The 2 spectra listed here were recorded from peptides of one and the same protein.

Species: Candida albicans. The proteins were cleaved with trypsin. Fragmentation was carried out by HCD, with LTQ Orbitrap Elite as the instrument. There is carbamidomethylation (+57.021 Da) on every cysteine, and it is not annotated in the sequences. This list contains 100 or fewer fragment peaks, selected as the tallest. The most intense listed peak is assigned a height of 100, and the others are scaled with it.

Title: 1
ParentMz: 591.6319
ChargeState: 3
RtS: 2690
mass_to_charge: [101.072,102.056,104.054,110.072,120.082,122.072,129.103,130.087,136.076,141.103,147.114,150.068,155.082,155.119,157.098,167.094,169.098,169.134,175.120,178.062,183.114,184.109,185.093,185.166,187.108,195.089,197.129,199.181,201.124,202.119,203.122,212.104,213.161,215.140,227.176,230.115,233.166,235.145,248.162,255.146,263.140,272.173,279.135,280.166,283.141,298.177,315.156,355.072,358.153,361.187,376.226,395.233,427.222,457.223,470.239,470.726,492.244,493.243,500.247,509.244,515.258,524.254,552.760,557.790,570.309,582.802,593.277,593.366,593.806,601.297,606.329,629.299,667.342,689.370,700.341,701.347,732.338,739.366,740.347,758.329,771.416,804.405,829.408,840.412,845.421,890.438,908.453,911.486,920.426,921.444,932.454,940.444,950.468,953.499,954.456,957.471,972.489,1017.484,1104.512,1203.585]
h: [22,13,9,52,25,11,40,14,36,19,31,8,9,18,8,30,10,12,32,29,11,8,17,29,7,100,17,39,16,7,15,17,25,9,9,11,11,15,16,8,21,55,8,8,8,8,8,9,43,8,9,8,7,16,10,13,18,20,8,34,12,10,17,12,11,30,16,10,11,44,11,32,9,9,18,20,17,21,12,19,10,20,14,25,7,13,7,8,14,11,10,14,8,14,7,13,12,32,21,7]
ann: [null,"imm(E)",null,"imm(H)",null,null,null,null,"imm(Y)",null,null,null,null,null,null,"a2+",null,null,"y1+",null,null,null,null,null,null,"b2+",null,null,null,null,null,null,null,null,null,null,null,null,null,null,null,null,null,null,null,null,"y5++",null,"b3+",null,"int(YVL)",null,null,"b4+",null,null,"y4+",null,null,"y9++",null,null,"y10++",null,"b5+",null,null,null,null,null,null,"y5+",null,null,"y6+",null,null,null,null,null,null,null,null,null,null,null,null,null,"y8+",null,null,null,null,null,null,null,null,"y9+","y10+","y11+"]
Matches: {"GHYVLVSPGYAHTSER": "firm, 99%"}

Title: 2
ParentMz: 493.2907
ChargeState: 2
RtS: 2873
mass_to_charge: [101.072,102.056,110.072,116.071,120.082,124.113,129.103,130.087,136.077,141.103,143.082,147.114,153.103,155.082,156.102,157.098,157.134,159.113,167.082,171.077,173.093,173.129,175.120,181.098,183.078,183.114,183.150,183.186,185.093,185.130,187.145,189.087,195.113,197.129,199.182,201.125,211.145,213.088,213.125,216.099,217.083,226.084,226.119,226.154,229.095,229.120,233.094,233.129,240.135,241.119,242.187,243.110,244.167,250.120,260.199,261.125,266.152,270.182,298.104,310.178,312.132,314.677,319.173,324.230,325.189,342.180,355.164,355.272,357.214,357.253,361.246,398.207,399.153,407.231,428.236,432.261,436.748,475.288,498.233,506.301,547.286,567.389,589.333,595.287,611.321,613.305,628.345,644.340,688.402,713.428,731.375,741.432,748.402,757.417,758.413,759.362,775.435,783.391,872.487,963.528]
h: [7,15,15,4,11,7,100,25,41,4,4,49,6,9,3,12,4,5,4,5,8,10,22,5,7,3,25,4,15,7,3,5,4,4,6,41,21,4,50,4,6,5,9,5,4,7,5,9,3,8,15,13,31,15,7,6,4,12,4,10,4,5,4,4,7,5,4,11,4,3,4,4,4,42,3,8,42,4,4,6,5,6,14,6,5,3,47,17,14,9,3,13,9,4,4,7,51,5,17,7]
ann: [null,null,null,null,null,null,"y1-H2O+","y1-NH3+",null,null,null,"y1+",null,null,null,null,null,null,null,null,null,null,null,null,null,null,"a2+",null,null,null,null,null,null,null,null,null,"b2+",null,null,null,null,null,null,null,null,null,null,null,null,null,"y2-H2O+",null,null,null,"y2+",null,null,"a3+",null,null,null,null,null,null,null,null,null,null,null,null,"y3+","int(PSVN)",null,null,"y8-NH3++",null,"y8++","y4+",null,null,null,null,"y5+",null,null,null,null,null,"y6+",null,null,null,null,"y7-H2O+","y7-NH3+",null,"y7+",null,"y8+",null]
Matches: {"LPSVNNTIK": "firm, 99%"}

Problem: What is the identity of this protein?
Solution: Lanosterol 14-alpha demethylase (ERG11, P10613).

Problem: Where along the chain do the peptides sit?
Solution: LPSVNNTIK (359-367), GHYVLVSPGYAHTSER (399-414).

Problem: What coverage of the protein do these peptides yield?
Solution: Coverage: 25 of 528 residues, 5%.